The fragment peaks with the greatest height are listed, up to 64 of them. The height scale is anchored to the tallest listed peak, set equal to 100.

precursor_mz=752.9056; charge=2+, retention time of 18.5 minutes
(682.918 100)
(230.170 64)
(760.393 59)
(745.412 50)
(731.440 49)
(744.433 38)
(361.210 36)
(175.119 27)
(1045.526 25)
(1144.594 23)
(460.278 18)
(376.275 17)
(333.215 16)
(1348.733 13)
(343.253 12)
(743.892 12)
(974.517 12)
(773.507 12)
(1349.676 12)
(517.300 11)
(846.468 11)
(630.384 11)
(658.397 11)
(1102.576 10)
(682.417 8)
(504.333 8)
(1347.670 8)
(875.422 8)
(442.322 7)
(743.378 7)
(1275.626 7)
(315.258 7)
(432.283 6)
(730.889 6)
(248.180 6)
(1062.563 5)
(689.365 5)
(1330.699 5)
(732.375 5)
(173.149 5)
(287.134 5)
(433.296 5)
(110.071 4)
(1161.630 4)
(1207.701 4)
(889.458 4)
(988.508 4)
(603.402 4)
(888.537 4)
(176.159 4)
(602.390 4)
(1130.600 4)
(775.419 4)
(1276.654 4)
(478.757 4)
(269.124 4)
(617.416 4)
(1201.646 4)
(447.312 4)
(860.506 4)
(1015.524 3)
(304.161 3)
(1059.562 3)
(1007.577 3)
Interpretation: (tmt)-MVGLDTQQVER
Posterior probability: 0.90
Formula: C60[13C]4H110N17[15N]O21S; Monoisotopic mass: 1503.7918 Da; Mass error: +3.2 ppm; Protein: PCI domain-containing protein (CTHT_0005900, G0RY95); Position in protein: 353-363; Protein's organism: Chaetomium thermophilum
Assigned peaks:
m/z 175.119: y1+
m/z 230.170: intact tag
m/z 287.134: y2-NH3+
m/z 304.161: y2+
m/z 333.215: a1+
m/z 361.210: b1+
m/z 432.283: a2+
m/z 460.278: b2+
m/z 517.300: b3+
m/z 602.390: a4+
m/z 630.384: b4+
m/z 743.892: parent-H2O++
m/z 745.412: b5+
m/z 760.393: y6+
m/z 875.422: y7+
m/z 974.517: b7+
m/z 988.508: y8+
m/z 1045.526: y9+
m/z 1102.576: b8+
m/z 1144.594: y10+
m/z 1201.646: b9+

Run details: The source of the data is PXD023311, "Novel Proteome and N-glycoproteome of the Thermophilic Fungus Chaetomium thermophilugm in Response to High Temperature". The sample material stems from Thermochaetoides thermophila. Conditions of this sample: strain: CGMCC 3.17990; material: mycelium; medium: CCM medium; time: 3 days growth; temperature: 30, 50 and 55 °C mixed in one TMT set; fraction: 14. The proteins had been digested by trypsin. Setup: Q Exactive Plus, HCD.